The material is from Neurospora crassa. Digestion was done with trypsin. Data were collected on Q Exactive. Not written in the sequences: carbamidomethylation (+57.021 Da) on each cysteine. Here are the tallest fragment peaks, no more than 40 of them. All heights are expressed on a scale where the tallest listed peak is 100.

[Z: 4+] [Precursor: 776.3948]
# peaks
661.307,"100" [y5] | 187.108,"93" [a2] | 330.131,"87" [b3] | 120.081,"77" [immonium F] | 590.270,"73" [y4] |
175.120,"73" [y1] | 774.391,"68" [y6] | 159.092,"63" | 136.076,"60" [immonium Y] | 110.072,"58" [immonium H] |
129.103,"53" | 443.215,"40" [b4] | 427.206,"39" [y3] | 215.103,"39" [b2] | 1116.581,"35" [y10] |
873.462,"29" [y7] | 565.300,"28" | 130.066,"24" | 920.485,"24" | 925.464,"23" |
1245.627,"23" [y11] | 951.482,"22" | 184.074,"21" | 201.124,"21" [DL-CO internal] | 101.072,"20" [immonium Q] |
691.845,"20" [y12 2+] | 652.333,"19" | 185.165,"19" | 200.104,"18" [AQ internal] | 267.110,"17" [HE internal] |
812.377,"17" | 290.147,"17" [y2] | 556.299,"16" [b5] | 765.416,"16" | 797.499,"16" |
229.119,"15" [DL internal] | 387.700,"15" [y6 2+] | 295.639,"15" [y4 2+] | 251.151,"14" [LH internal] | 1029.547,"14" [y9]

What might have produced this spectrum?
DVDLLKDYFDALAQLHESGVVLAYHDR
Probability: 0.99

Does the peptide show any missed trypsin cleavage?
After K6; 1 in total.

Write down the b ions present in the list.
b2, b3, b4 and b5.

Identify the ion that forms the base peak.
m/z 661.307 is assigned as y5, that is, the last 5 residues (AYHDR), charge 1+.

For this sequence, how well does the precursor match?
Against the calculated m/z of 776.3937, the error is +1.4 ppm.